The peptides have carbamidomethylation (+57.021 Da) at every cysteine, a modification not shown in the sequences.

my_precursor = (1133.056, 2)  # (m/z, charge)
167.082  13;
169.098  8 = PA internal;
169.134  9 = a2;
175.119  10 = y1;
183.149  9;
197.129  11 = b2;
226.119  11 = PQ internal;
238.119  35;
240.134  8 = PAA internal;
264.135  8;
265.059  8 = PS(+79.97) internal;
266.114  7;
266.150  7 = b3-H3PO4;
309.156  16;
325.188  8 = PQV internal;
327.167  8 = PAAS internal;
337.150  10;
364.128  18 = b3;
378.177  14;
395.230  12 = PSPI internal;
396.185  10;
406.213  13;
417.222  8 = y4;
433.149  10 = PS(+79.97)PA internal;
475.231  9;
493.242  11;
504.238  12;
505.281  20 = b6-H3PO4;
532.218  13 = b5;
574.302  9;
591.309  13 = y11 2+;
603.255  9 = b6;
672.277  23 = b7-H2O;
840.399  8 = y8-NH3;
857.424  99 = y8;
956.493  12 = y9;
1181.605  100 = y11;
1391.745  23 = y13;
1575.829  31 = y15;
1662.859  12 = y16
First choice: VPS(+79.97)PAASPSPIPQVPQQSGGQR
Est. probability: 0.99
Modifications: phosphorylation on S3
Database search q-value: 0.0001
Observed mass: 2264.097 Da
Residues the ladder does not order: V1-P2, P4-A5, P8-S9, P10-I11, P12-Q13, P15-S18, G19-Q21

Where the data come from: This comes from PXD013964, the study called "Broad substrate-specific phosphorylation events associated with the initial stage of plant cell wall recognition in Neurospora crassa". This sample is of Neurospora crassa origin. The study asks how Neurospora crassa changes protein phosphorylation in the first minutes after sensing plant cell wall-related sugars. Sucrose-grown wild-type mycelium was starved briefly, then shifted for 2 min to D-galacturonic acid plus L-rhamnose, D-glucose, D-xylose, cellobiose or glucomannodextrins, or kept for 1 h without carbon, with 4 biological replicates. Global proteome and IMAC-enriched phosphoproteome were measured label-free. Recorded for this sample: strain: FGSC 2489; genotype: wild type; medium: Vogel's salts, pre-grown on 2% sucrose; treatment: D-xylose; dose: 2 mM; time: 2 minute; extract: IMAC phosphopeptide enrichment. Proteolysis: trypsin. Analysis was carried out on Q Exactive.